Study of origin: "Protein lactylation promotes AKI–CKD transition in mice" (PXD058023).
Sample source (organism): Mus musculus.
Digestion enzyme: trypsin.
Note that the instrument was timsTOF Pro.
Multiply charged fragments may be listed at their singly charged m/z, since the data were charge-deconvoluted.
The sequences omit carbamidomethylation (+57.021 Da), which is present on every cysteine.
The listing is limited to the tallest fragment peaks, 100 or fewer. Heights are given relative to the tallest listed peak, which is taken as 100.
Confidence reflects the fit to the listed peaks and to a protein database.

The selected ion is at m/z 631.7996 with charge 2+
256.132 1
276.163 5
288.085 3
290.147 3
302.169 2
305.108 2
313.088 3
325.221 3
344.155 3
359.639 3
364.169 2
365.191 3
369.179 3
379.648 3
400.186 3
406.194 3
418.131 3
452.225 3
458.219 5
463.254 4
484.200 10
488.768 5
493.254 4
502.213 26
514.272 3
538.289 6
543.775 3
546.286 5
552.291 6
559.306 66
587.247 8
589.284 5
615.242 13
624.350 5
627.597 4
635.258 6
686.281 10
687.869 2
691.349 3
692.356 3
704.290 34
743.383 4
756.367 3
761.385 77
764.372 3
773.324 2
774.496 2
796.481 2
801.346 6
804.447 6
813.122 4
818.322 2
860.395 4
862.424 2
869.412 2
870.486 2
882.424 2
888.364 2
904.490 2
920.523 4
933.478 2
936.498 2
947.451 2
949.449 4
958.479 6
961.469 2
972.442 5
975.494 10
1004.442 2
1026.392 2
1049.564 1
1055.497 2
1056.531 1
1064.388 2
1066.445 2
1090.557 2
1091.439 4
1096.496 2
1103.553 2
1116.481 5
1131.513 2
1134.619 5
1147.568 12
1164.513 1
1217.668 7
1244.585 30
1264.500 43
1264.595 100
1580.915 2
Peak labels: 288.085 = b3 | 484.200 = b4-H2O | 502.213 = b4 | 514.272 = int. K[+86.0368]MAP | 559.306 = y5 | 615.242 = b5-H2O | 686.281 = b6-H2O | 704.290 = b6 | 743.383 = y7-H2O | 761.385 = y7 | 801.346 = b7 | 888.364 = b8 | 958.479 = y8-NH3 | 1090.557 = y9 | 1116.481 = b10 | 1147.568 = y10
Ranked matches:
1) DGDK[+86.0368]MAPSVEK: high
Mods: hydroxyisobutyrylation on K4
Elemental formula: C52H87N13O21S
Monoisotopic mass: 1261.5860 Da
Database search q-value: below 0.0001
Precursor neutral mass: 1261.585 Da
Residues whose order the peaks leave open: M5-A6, V9-E10